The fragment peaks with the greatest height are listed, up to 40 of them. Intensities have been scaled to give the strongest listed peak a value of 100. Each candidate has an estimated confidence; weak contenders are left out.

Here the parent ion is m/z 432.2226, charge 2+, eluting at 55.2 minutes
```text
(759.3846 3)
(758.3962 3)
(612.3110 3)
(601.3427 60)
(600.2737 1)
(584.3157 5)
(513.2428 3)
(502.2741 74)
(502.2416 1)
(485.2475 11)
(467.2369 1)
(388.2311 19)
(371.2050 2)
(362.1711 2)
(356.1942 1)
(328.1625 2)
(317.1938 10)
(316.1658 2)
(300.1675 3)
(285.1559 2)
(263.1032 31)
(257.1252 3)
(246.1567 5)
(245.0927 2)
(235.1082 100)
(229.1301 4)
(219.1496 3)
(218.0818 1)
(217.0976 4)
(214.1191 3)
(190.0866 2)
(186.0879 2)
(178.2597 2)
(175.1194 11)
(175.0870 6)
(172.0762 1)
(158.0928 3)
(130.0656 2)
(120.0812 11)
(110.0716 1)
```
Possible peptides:
1. DFVNAAAR (prob. 99%)
Modified residues: none | Formula: C37H58N12O12 | Bonds covered: 6 of 7 | Order not shown by the fragments: D1-F2
Fragment matches: F immonium 120.0812, y1-NH3 158.0928, y1 175.1194, internal NA 186.0879, internal VN 214.1191, y2-NH3 229.1301, a2 235.1082, b2-H2O 245.0927, y2 246.1567, internal NAA 257.1252, b2 263.1032, internal VNA 285.1559, y3-NH3 300.1675, y3 317.1938, internal NAAA 328.1625, internal VNAA 356.1942, b3 362.1711, y4-NH3 371.2050, y4 388.2311, y5-NH3 485.2475, y5 502.2741, y6-NH3 584.3157, b6-H2O 600.2737, y6 601.3427

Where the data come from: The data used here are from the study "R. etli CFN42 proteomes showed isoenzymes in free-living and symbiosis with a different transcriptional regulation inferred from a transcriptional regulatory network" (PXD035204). Source species: Rhizobium etli CFN 42. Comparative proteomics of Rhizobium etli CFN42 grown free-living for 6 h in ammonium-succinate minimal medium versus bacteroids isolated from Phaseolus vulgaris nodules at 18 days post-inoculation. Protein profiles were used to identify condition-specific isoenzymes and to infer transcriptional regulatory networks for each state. Protein cleavage by trypsin. Instrument: LTQ; fragmentation: HCD.